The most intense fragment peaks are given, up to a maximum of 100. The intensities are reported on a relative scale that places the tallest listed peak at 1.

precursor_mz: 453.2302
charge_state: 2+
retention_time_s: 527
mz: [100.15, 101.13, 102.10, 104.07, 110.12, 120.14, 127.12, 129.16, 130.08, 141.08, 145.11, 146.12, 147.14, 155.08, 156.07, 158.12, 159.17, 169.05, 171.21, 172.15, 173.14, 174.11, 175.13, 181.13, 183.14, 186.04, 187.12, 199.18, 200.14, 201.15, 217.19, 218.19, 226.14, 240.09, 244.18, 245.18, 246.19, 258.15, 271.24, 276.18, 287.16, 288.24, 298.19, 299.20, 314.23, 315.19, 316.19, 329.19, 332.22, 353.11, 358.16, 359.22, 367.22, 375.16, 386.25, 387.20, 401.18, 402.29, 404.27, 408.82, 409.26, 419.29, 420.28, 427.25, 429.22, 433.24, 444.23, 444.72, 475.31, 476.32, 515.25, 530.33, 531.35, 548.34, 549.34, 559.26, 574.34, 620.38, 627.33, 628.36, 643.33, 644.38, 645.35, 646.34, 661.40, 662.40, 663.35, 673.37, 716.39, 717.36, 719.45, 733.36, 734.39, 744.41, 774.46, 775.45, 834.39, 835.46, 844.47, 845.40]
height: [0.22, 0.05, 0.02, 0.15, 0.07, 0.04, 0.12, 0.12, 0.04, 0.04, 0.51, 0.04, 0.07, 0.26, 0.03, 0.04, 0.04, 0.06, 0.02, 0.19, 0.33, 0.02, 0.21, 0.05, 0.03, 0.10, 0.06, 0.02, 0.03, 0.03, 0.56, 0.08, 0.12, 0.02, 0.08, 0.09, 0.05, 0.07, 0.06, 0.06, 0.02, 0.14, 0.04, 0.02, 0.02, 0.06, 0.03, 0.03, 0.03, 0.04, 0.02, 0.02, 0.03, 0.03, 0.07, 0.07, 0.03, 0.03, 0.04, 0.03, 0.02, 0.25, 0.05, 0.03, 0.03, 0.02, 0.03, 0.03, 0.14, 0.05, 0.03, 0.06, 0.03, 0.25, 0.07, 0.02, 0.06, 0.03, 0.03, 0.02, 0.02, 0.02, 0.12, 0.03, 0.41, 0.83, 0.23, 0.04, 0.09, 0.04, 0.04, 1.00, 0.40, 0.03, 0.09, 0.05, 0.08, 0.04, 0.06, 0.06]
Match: ATANEMLR [firm, 99%]
Chemical formula: C36H64N12O13S | Error: +2.4 ppm | Bond coverage: 7 of 7 | Measured neutral mass: 904.446 Da
Peaks accounted for: {"104.07": "immonium M", "145.11": "a2", "155.08": "b2-H2O", "158.12": "y1-NH3", "173.14": "b2", "175.13": "y1", "226.14": "b3-H2O", "244.18": "b3", "271.24": "y2-NH3", "288.24": "y2", "358.16": "b4", "402.29": "y3-NH3", "419.29": "y3", "420.28": "y3 13C", "530.33": "y4-H2O", "548.34": "y4", "549.34": "y4 13C", "644.38": "y5-H2O", "645.35": "y5-NH3", "646.34": "y5-NH3 13C", "662.40": "y5", "663.35": "y5 13C", "716.39": "y6-NH3", "717.36": "y6-NH3 13C", "733.36": "y6", "734.39": "y6 13C", "834.39": "y7", "835.46": "y7 13C"}

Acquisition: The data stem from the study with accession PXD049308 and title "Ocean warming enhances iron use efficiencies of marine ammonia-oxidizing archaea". The origin of the sample is Nitrosopumilus maritimus SCM1. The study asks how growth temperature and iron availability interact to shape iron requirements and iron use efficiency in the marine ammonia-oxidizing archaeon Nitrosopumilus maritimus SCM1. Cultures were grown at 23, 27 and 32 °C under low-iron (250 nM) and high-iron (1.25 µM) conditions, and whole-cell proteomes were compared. The peptides result from digestion with trypsin. Instrument = Orbitrap Fusion. Fragments were measured at unit resolution, so match them within 0.5 m/z.